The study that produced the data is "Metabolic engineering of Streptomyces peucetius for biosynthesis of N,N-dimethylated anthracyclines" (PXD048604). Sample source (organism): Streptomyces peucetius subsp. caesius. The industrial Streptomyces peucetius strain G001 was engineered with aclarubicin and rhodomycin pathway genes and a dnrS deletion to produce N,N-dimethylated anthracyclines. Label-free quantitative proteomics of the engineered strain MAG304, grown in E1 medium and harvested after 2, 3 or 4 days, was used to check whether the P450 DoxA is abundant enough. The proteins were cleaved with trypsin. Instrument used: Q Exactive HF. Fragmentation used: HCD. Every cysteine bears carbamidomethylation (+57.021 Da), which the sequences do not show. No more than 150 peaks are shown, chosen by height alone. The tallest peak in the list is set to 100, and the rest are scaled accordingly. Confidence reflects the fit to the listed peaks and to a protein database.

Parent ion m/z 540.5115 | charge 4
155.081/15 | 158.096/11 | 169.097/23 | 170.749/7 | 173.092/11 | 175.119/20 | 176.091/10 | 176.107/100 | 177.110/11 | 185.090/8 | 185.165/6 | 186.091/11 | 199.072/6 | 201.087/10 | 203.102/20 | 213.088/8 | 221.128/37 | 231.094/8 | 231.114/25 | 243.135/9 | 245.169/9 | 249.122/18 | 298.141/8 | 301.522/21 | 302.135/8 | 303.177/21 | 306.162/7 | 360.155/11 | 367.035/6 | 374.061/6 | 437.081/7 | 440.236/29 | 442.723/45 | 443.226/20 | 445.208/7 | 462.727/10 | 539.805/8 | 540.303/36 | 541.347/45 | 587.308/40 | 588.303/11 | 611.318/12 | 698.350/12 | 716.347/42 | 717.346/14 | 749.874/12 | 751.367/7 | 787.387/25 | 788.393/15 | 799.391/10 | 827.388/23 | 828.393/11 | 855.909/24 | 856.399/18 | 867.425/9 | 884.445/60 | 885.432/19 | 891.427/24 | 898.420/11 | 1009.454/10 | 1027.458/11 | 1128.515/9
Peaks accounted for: 169.097 int AP, 173.092 int EA-CO, 175.119 y(1), 185.090 int PD-CO, 201.087 int EA, 213.088 int PD, 221.128 a(2), 231.114 b(2)-H2O, 243.135 int LE, 249.122 b(2), 298.141 int EAP, 302.135 int TEA, 303.177 y(2), 360.155 b(3)-H2O, 440.236 y(3), 442.723 y(7)(2+), 443.226 y(7)(2+) M+1, 445.208 int PAEF, 587.308 y(4), 611.318 int PDRLE, 698.350 int PDRLES, 716.347 y(5), 717.346 y(5) M+1, 749.874 y(12)(2+), 787.387 y(6), 788.393 y(6) M+1, 855.909 y(14)(2+), 867.425 y(7)-NH3, 884.445 y(7), 891.427 y(15)(2+), 1128.515 b(10)-H2O
Proposed peptide: FTEAPDRLESEPAEFHQR (confidence 99%)
Modifications: none; Cleavages seen: 11 of 17; Protein match: Thymidylate kinase (tmk, A0ABY6IA16); Location: 664-681; Precursor neutral mass: 2158.017 Da